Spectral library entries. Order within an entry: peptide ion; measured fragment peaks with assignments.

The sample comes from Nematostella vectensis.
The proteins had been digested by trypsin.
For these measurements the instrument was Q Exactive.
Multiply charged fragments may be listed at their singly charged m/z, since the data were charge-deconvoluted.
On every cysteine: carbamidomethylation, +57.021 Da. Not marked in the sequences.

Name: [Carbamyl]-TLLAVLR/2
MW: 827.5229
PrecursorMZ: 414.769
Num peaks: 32
59.050 3
59.201 3
70.222 3
72.082 4 imm V
74.061 13 imm T
76.472 3
86.097 100 imm L/I
97.688 3
98.140 3
103.186 3
117.066 3 a(1)
118.814 3
133.359 3
138.882 3
145.060 13 b(1)
175.119 13 y(1)
175.664 3
187.145 26
199.180 4
215.139 7
240.134 37 b(2)-18
253.598 3
258.144 7 b(2)
288.202 4 y(2)
344.977 4
371.229 4 b(3)
387.270 14 y(3)
436.043 3
448.256 3
458.308 70 y(4)
571.394 44 y(5)
684.472 7 y(6)
Confidence: probable, 90%

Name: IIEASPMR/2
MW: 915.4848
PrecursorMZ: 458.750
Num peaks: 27
69.071 2
70.066 8 imm P
72.082 8
84.045 1 imm E-18
84.081 3
86.097 100 imm L/I
129.102 4
136.076 4
175.119 5 y(1)
199.180 64 a(2)
202.109 2
215.139 3 internal-IE-28
227.175 16 b(2)
243.134 3 internal-IE
254.242 1
356.218 1 b(3)
386.184 4 y(3)-17
402.208 1 y(7)^2
403.212 6 y(3)
437.238 1
447.239 1
490.244 7 y(4)
561.281 21 y(5)
567.293 1
672.314 5 y(6)-18
690.323 57 y(6)
803.409 6 y(7)
Confidence: secure, 99%